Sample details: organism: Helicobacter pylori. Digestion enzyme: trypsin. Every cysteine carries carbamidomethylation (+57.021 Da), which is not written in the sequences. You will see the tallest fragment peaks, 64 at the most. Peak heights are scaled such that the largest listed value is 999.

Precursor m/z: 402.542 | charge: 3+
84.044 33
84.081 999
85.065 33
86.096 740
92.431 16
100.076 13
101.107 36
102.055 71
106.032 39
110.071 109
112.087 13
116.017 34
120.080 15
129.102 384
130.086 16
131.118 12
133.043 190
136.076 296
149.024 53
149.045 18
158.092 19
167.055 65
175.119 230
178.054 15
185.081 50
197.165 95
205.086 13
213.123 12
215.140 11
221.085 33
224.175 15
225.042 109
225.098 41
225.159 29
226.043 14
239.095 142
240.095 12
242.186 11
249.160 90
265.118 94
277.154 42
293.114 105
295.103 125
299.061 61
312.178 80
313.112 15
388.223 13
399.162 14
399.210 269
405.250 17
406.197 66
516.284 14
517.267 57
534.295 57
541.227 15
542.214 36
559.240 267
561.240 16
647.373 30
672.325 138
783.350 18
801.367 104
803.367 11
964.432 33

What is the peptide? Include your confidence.
KIYEICSHR [very strong]

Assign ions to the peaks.
| m/z | ion |
|---|---|
| 84.081 | immonium K-NH3 |
| 86.096 | immonium L/I |
| 136.076 | immonium Y |
| 399.210 | y3 |
| 559.240 | y4 |
| 175.119 | y1 |
| 133.043 | immonium C(cam) |
| 672.325 | y5 |
| 110.071 | immonium H |
| 293.114 | internal-YE |
| 801.367 | y6 |
| 265.118 | internal-YE-CO |
| 249.160 | internal-IY-CO |
| 312.178 | y2 |
| 102.055 | immonium E |
| 406.197 | internal-IYE |
| 534.295 | b4 |
| 517.267 | b4-NH3 |
| 277.154 | internal-IY |
| 225.098 | internal-SH |
| 542.214 | y4-NH3 |
| 101.107 | a1 |
| 84.044 | immonium E-H2O |
| 964.432 | y7 |
| 647.373 | b5 |
| 225.159 | b2-NH3 |
| 158.092 | y1-NH3 |
| 783.350 | y6-H2O |
| 405.250 | b3 |
| 541.227 | y4-H2O |
| 224.175 | b2-H2O |
| 516.284 | b4-H2O |
| 112.087 | immonium R-NH3 |
| 388.223 | b3-NH3 |
| 242.186 | b2 |

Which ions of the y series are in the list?
y1, y2, y3, y4, y5, y6 and y7.

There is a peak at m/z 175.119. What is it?
Assignment for m/z 175.119: y1, i.e. the last residue (R), charge 1+.